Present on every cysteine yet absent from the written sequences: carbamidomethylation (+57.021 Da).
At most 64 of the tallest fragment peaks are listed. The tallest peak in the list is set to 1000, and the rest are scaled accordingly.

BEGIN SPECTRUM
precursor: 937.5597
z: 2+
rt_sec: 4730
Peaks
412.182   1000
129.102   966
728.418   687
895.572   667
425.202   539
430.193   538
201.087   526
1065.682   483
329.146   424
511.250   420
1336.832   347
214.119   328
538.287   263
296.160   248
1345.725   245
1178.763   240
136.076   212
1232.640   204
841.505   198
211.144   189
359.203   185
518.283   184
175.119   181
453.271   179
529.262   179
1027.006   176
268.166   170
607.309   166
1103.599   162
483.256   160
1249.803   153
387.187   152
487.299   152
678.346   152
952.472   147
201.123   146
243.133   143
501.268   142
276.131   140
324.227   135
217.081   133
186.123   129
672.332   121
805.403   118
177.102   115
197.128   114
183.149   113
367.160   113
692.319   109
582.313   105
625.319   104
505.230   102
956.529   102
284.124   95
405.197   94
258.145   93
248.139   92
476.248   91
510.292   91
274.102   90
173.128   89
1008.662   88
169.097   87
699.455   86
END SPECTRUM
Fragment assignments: y1 +R at 175.119, y3 +PS at 359.203, y4 +K at 487.299, y6 +IV at 699.455, y8 +PV at 895.572, y9 +L at 1008.662, y10 +G at 1065.682, y11 +L at 1178.763, y12 +A at 1249.803, y13 +S at 1336.832, b3 +(-17.03)-QLA at 296.160, b4 +E at 425.202, b5 +I at 538.287, b6 +S at 625.319, b6-H2O at 607.309, b7-H2O at 678.346, b17-H2O²⁺ at 841.505, a2 at 197.128, a3 at 268.166, a5 at 510.292
Match: (-17.03)-QLAEISALGLPVIVKPSR
Probability: 99%
Mods: cyclisation to pyroglutamate on the N-terminus; Elemental formula: C86H148N22O24; Intensity explained: 32%; Backbone bonds with an ion: 12 of 17; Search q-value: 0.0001; Protein match: D-alanine--D-alanine ligase B (ddlB, Q8X9Y6); Location: 130-147; Order not fixed by the main ion series: Q1-A3, P11-V12, I13-V14, P16-S17

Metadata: The material is from Escherichia coli. Protein cleavage by trypsin. MS/MS on Q Exactive, fragmentation by HCD.